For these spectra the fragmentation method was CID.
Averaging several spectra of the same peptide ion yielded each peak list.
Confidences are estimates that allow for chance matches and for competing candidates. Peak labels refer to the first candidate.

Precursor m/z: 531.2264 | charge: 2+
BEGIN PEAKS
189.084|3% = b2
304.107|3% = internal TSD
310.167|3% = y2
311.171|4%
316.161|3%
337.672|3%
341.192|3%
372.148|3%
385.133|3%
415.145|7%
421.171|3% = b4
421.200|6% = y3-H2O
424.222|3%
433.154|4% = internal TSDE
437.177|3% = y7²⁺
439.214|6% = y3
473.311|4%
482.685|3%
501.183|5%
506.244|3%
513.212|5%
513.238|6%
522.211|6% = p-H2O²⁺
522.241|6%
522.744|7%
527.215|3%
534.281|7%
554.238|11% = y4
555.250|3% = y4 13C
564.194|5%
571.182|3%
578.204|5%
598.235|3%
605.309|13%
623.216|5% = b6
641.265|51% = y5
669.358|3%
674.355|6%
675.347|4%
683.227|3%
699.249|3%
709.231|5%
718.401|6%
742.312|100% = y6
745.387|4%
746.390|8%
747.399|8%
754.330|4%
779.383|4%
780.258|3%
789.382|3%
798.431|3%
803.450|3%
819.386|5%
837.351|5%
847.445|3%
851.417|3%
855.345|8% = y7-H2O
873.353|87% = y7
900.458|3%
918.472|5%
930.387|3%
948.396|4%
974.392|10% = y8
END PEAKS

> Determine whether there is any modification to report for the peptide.
No reportable modification.

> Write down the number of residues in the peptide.
The peptide is 9 residues long.

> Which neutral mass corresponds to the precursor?
Result 1060.438 Da; calc: (m/z − 1.00728) × 2.

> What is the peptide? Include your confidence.
1) STMTSDEYK (prob. 99%)

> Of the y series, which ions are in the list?
y2, y3, y4, y5, y6, y7 and y8.

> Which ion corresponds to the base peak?
m/z 742.312 is assigned as y6, that is, the last 6 residues (TSDEYK), charge 1+.

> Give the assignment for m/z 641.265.
Ion y5 is the peak at m/z 641.265: the last 5 residues (SDEYK), charge 1+.